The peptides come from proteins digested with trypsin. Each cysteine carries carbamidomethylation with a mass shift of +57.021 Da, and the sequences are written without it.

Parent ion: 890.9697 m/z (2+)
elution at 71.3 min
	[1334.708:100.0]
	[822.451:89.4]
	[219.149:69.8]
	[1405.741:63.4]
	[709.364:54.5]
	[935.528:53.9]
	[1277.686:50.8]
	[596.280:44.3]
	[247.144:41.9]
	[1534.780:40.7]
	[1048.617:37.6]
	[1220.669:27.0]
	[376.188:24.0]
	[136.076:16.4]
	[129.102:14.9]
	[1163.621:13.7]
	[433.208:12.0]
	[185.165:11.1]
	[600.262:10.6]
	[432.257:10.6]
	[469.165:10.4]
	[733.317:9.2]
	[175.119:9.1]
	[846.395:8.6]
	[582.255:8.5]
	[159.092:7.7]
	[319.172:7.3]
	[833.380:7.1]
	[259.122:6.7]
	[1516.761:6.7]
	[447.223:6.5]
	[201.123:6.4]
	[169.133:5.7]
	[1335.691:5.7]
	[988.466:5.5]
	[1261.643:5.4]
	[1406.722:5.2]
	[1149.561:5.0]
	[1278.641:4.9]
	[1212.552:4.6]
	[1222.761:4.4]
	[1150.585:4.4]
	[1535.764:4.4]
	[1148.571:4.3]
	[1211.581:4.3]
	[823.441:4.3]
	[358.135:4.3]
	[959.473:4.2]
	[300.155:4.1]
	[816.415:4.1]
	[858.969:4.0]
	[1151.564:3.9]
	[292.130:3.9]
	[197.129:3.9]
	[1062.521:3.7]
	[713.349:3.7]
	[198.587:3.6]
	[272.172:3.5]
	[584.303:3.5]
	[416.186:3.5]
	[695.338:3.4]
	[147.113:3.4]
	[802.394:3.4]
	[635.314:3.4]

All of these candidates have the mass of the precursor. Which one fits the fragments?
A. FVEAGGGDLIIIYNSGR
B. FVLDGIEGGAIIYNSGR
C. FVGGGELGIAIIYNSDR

A
In terms of matched b and y ions, the counts are 20 for A, 9 for B and 3 for C.

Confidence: 99%
Identified fragments: y1 +R = 175.119, y3 +SG = 319.172, y4 +N = 433.208, y5 +Y = 596.280, y6 +I = 709.364, y7 +I = 822.451, y8 +I = 935.528, y9 +L = 1048.617, y10 +D = 1163.621, y11 +G = 1220.669, y12 +G = 1277.686, y13 +G = 1334.708, y14 +A = 1405.741, y15 +E = 1534.780, b2 +FV = 247.144, b3 +E = 376.188, b4 +A = 447.223, b8 = 733.317, b9 +L = 846.395, b10 +I = 959.473, y4-NH3 = 416.186, y15-H2O = 1516.761, a2 = 219.149, int. VEA = 300.155, imm. Y = 136.076